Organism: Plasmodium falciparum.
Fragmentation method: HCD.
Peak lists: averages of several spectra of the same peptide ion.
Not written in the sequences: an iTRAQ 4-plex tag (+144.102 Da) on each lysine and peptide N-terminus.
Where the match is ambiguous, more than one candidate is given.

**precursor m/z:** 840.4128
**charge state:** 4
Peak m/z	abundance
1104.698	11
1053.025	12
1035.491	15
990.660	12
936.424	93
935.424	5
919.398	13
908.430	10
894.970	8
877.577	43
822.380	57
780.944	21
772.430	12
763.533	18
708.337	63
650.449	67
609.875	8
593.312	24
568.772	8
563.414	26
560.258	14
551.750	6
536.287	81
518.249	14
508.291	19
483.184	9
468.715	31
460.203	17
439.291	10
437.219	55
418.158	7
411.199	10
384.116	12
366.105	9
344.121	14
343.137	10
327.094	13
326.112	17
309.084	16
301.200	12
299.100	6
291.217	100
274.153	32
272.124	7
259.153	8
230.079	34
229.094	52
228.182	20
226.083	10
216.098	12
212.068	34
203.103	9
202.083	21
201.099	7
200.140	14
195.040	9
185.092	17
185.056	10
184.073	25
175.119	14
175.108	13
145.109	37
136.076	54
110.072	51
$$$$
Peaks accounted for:
- y1 +K, 291.217
- y2 +K, 563.414
- y3 +S, 650.449
- y4 +I, 763.533
- y5 +N, 877.577
- y5 2+, 439.291
- y6 +I, 990.660
- y7 +N, 1104.698
- y8 2+ +N, 609.875
- y11 2+ +NNN, 780.944
- b1 +E, 274.153
- b2 +Y, 437.219
- b3 +V, 536.287
- b4 +G, 593.312
- b5 +D, 708.337
- b6 +N, 822.380
- b7 +N, 936.424
- b8 +V, 1035.491
- y11-NH3 2+, 772.430
- y13-NH3 2+, 894.970
- y16-NH3 2+, 1053.025
- b7-NH3, 919.398
- a3, 508.291
- a7, 908.430
- int. TT-CO, 175.108
- int. SN-H2O, 184.073
- int. TT-H2O, 185.092
- int. NN-CO, 201.099
- int. SN, 202.083
- int. TT, 203.103
- int. NN, 229.094
- int. DN, 230.079
- int. VGD, 272.124
- int. NNN, 343.137
- int. DNN, 344.121
- int. TSND, 418.158
- immonium Y, 136.076
- whole tag, 145.109
ID: EYVGDNNVTTSNDNMNNNNNINISKK
P(correct): 99%
Other contenders: none close
Bond coverage: 17 of 25